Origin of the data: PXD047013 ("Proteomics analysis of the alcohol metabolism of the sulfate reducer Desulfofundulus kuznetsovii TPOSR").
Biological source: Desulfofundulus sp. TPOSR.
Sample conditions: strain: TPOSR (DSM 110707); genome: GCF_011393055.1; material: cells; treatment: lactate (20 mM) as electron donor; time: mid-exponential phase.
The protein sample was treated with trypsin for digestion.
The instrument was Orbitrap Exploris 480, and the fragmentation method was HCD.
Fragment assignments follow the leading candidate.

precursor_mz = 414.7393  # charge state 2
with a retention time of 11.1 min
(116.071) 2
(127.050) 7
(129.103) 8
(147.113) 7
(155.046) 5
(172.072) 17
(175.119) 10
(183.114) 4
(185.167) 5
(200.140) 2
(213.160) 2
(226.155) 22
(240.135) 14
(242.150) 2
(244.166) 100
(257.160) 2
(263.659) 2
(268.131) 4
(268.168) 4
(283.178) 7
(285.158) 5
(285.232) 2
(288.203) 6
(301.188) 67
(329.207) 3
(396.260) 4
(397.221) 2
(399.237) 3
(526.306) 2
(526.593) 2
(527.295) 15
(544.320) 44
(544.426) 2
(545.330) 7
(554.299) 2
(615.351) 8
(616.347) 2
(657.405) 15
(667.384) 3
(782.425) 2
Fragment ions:
175.119,y1+ +R
288.203,y2+ +I
544.320,y4+ +QQ
657.405,y5+ +I
329.207,y5++
172.072,b2+ +GN
285.158,b3+ +I
399.237,y3-NH3+
527.295,y4-NH3+
155.046,b2-NH3+
268.131,b3-NH3+
257.160,a3+
Putative IDs:
1. GNIQQIR, probability 90%
Modified residues: none
Chemical formula: C34H61N13O11
Precursor mass error: +3.3 ppm
Protein: DNA-directed RNA polymerase subunit beta' (rpoC, A0A1M6LZ86)
Observed mass: 827.464 Da
Order not fixed by the main ion series: G1-N2